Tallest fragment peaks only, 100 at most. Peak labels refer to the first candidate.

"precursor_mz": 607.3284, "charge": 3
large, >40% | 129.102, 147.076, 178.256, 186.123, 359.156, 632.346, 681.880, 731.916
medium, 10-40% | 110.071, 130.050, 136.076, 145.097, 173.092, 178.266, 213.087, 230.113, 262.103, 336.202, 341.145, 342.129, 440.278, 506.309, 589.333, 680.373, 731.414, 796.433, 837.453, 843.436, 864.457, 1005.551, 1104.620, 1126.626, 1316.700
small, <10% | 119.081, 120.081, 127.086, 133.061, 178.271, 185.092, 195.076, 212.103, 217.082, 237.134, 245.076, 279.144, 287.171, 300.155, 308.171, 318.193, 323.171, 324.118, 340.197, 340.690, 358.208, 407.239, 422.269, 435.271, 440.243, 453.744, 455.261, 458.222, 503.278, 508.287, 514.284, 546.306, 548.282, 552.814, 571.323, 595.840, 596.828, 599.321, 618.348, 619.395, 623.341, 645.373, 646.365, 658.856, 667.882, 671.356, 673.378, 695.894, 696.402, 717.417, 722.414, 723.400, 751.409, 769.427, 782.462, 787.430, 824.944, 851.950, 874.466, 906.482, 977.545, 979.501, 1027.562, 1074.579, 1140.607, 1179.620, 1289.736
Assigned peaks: 359.156 = y3, 681.880 = b13(2+), 632.346 = b12(2+), 147.076 = y1, 731.916 = b14(2+)+i, 186.123 = internal GK, 731.414 = b14(2+), 130.050 = y1-NH3, 213.087 = internal PD, 262.103 = y2, 136.076 = Y immonium, 1126.626 = b11, 843.436 = b8, 680.373 = b7, 230.113 = b3, 173.092 = b2, 145.097 = a2, 342.129 = y3-NH3, 341.145 = y3-H2O, 336.202 = internal VHV, 837.453 = b16(2+), 110.071 = H immonium, 864.457 = y8, 358.208 = b4, 340.197 = b4-H2O, 407.239 = internal AVHV, 287.171 = internal TGK, 977.545 = y9, 599.321 = internal PPQYI, 185.092 = internal PD-CO, 458.222 = y4, 245.076 = y2-NH3, 514.284 = b10(2+), 212.103 = b3-H2O, 237.134 = internal VH, 722.414 = b14-H2O(2+), 623.341 = b12-H2O(2+), 1027.562 = b10, 455.261 = b5, 323.171 = internal PPQ, 1140.607 = y10, 308.171 = internal AVH, 340.690 = b7(2+), 435.271 = internal VHVV
Call: ATGKPPQYIAVHVVPDQ
Certainty: 0.99
Modified residues: none
Chemical formula: C83H130N22O24
Calculated mass: 1818.9628 Da
Precursor mass error: +0.3 ppm
Intensity explained: 60%
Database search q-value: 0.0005
Protein match: Macrophage migration inhibitory factor (MIF, P14174)
Location: 30-46
Species: Homo sapiens
Precursor neutral mass: 1818.963 Da
Stretches of unproven order: A1-T2, P6-Q7

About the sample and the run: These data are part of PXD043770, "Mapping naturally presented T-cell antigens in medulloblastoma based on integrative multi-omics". Taxonomy: Homo sapiens. Sample conditions: material: brain tumor tissue; clinical group: medulloblastoma; extract: HLA class II immunoprecipitation (Tü39 and L243). No protease was used to prepare these peptides. MS/MS on Orbitrap Fusion Lumos, fragmentation by HCD.